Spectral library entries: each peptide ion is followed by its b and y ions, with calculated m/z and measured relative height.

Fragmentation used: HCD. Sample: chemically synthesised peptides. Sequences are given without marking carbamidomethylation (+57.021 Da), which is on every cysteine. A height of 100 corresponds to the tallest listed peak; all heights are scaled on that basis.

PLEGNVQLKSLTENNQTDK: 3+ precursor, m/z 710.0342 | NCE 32
147.11	20	y1+
211.14	84	b2+
262.14	23	y2+
340.19	31	b3+
363.19	33	y3+
397.21	7	b4+
475.21	2	y8++
491.25	12	y4+
511.25	27	b5+
533.80	9	b10++
590.34	3	b11++
605.29	20	y5+
610.32	29	b6+
639.32	16	y11++
695.86	9	y12++
705.39	3	b13++
719.33	36	y6+
738.38	25	b7+
759.89	8	y13++
762.41	3	b14++
809.43	9	y14++
819.43	2	b15++
848.37	30	y7+
851.46	18	b8+
866.45	7	y15++
883.46	3	b16++
894.96	41	y16++
949.42	73	y8+
959.48	86	y17++
979.56	3	b9+
1016.02	52	y18++
1062.51	33	y9+
1149.54	100	y10+
1277.63	39	y11+
1390.72	22	y12+
1518.78	9	y13+
1617.84	2	y14+

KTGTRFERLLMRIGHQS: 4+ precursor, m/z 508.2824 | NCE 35
106.05	20	y1+
233.13	2	y6+++
234.11	9	y2+
428.19	1	y4+
488.77	9	b8++
496.27	3	y12+++
497.29	6	b12+++
548.30	8	y13+++
553.99	5	b14+++
599.67	100	b15+++
600.99	22	y15+++
605.85	3	y10++
634.68	89	y16+++
642.36	7	b16+++
743.90	2	y12++
821.95	6	y13++
830.48	7	b14++

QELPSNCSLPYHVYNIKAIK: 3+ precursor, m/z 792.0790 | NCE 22
147.11	2	y1+
258.11	25	b2+
371.19	32	b3+
673.39	18	y11++
763.36	6	b13++
853.46	8	y14++
910.48	6	y15++
954.00	8	y16++
1002.52	100	y17++
1059.06	28	y18++

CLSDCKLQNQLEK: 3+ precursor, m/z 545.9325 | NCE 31
147.11	15	y1+
274.12	18	b2+
276.16	7	y2+
389.24	8	y3+
500.79	4	y8++
580.81	38	y9++
631.34	12	y5+
638.32	5	y10++
681.84	100	y11++
738.38	13	y12++
759.40	16	y6+
872.48	24	y7+

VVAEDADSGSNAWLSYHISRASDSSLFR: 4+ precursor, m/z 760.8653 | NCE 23
175.12	3	y1+
199.14	100	b2+
270.18	26	b3+
399.22	13	b4+
513.60	1	y13+++
514.25	9	b5+
519.77	1	y9++
542.61	2	y14+++
563.29	5	y10++
580.30	4	y15+++
585.29	5	b6+
609.34	5	y5+
619.83	4	y11++
642.33	5	y16+++
666.01	3	y17+++
688.36	8	y12++
700.31	6	b7+
704.02	2	y18+++
724.36	2	y6+
733.03	2	y19+++
752.04	15	y20+++
769.89	6	y13++
781.05	19	y21+++
787.35	2	b8+
813.41	24	y14++
819.39	26	y22+++
843.07	19	y23+++
869.95	19	y15++
881.41	33	y24+++
924.43	16	y25+++
948.11	68	y26+++
962.99	18	y16++
981.13	2	y27+++
998.51	6	y17++
1055.53	5	y18++
1099.04	4	y19++
1116.48	2	b12+
1127.55	8	y20++
1171.07	7	y21++
1228.58	5	y22++
1321.62	2	y24++

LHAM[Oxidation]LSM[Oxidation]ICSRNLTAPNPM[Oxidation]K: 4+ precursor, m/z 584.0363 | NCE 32
147.11	41	y1+
251.15	52	b2+
301.65	58	y5++
322.19	12	b3+
335.17	19	b6++
391.20	100	y3+
408.69	7	b7++
469.22	30	b4+
482.89	10	b12+++
505.24	11	y4+
577.95	8	b15+++
582.31	36	b5+
584.61	45	y15+++
602.30	87	y5+
673.33	28	y6+
702.84	49	y12++
723.84	47	b12++
759.38	33	y13++
774.38	24	y7+
780.38	25	b13++
816.37	39	b7+

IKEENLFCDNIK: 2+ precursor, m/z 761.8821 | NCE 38
147.11	69	y1+
242.19	60	b2+
260.20	31	y2+
371.23	55	b3+
374.24	67	y3+
489.27	53	y4+
500.27	14	b4+
614.31	21	b5+
649.30	100	y5+
705.34	23	y11++
727.40	13	b6+
796.37	92	y6+
874.47	7	b7+
909.45	30	y7+
1023.49	28	y8+
1034.50	2	b8+
1149.52	5	b9+
1152.54	31	y9+
1263.57	22	b10+
1281.58	45	y10+
1409.67	3	y11+

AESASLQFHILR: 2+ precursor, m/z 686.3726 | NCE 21
175.12	17	y1+
201.09	16	b2+
288.12	10	b3+
288.20	19	y2+
359.16	6	b4+
401.29	16	y3+
446.19	9	b5+
463.78	2	y7++
507.30	14	y8++
538.35	29	y4+
542.82	19	y9++
559.27	9	b6+
586.33	100	y10++
650.85	10	y11++
685.41	40	y5+
687.33	9	b7+
813.47	45	y6+
834.40	8	b8+
926.56	21	y7+
971.46	13	b9+
1013.59	31	y8+
1084.54	13	b10+
1171.66	22	y10+
1197.63	12	b11+

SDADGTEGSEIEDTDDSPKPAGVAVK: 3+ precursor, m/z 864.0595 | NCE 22
147.11	3	y1+
203.07	20	b2+
246.18	1	y2+
274.10	19	b3+
317.22	2	y3+
389.13	25	b4+
433.78	1	y9++
446.15	9	b5+
473.31	1	y5+
477.29	3	y10++
534.81	4	y11++
547.20	18	b6+
592.32	1	y12++
641.40	3	y7+
642.84	4	y13++
676.24	18	b7+
700.36	7	y14++
733.26	4	b8+
764.88	20	y15++
821.42	22	y16++
866.55	2	y9+
885.94	21	y17++
929.46	25	y18++
949.34	2	b10+
953.58	3	y10+
957.97	100	y19++
1022.49	60	y20++
1062.42	2	b11+
1068.60	1	y11+
1073.01	18	y21++
1101.52	37	y22++
1159.04	18	y23++
1191.46	1	b12+
1194.56	5	y24++
1284.68	1	y13+
1399.71	1	y14+